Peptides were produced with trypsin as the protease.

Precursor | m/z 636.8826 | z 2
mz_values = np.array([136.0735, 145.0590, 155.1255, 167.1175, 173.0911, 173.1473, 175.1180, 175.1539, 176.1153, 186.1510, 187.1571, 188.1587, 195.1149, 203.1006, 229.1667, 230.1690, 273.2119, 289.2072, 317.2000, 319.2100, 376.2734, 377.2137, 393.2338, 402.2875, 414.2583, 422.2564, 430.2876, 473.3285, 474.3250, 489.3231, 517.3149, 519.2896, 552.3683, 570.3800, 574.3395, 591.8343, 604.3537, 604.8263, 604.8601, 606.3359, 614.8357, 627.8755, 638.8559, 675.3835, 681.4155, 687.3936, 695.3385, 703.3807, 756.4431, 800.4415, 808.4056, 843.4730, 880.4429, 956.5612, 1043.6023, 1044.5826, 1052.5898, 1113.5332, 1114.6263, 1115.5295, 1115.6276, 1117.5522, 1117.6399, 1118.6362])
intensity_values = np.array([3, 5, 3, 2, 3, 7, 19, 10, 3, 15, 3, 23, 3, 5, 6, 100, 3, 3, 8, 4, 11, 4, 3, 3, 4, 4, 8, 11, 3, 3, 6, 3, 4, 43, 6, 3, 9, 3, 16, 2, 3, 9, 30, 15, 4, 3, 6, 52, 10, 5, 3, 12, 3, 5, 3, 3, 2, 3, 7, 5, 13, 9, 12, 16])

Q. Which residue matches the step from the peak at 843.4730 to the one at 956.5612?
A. The residue matching the gap of 113.0882 is leucine or isoleucine (L/I), residue mass 113.0841.

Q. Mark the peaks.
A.
tag ion: 230.17
a_1: 289.21
b_1: 317.20
y_1: 376.27
a_2: 402.29
b_2: 430.29
y_2: 473.33
a_3: 489.32
b_3: 517.31
y_3-H2O: 552.37
y_3: 570.38
b_4: 574.34
precursor-H2O²⁺: 627.88
a_5: 675.38
y_4-H2O: 681.42
b_5: 703.38
y_5: 756.44
b_6: 800.44
y_6: 843.47
y_7: 956.56

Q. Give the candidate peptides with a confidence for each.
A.
  (tmt)-SLSGEPPK(tmt) (99%)

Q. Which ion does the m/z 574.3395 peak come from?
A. The signal at m/z 574.3395 corresponds to b_4, namely the first 4 residues (SLSG), charge 1+.

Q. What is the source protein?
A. Vacuolar proton pump subunit B (HaLaN_25609, A0A6A0A3P2, Haematococcus lacustris), residues 20 to 27.

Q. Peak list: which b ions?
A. b1, b2, b3, b4, b5 and b6.

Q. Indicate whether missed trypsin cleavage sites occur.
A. None were missed.